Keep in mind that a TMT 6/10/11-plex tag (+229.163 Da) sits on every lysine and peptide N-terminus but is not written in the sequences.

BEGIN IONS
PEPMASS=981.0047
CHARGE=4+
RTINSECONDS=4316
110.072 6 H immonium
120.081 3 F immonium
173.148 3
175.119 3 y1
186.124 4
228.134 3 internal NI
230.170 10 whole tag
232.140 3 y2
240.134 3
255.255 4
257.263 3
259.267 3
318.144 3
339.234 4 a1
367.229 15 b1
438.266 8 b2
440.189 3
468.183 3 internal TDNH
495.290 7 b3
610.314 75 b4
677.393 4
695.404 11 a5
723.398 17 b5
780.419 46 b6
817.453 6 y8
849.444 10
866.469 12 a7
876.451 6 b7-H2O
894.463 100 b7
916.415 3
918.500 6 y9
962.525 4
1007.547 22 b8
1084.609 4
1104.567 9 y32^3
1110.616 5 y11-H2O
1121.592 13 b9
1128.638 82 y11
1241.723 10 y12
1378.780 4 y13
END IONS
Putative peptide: HAGDLGNINVGDDGTVSFTITDNHIPLTGTNSIIGR
Match probability: 0.90
Formula: C165[13C]4H271N48[15N]O58 | Monoisotopic mass: 3919.9867 Da | Mass error: +0.8 ppm | Share of listed intensity explained: 90% | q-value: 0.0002 | Organism: Pisum sativum | Order not fixed by the main ion series: V10-N23, P26-L27, G29-I34

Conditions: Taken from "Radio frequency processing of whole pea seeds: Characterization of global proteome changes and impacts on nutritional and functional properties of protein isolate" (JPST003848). organism=Lathyrus oleraceus subsp. oleraceus. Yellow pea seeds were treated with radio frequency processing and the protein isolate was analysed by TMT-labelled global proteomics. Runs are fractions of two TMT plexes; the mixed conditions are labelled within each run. Experimental condition: material: seed protein isolate. The proteins had been digested by trypsin. The spectra were recorded on Q Exactive.